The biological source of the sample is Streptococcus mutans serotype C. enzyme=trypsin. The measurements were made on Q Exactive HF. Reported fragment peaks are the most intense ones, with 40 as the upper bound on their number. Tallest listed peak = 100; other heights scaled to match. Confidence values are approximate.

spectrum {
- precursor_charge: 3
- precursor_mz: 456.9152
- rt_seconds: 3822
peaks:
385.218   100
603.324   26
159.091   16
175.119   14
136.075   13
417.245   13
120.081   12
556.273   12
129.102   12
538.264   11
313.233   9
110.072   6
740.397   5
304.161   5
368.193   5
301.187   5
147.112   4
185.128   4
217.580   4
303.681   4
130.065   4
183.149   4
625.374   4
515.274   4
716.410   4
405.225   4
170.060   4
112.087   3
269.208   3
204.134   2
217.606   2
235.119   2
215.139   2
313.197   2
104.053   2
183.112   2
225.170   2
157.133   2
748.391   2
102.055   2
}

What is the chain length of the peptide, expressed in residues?
A total of 10 residues.

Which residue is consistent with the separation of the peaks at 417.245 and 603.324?
For a gap of 186.079, the match is tryptophan (W), with residue mass 186.079.

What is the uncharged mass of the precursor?
Multiplying (m/z − 1.00728) by 3 gives a neutral mass of 1367.724 Da.

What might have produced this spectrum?
KYYTPLWLER, near certain

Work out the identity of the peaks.
102.055 (imm(E)), 112.087 (imm(R-NH3)), 136.075 (imm(Y)), 159.091 (imm(W)), 175.119 (y1), 304.161 (y2), 417.245 (y3), 538.264 (b4-H2O), 556.273 (b4), 603.324 (y4), 716.410 (y5)

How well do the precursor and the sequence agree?
Using the theoretical m/z of 456.9152, one obtains an error of 0.0 ppm.

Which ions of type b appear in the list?
b4.

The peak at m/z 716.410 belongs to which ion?
That's y5 at m/z 716.410, in other words the last 5 residues (LWLER), charge 1+.

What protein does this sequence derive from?
Alpha-1,4 glucan phosphorylase (IGS65_001035, A0AAX1K3M9), residues 42 to 51.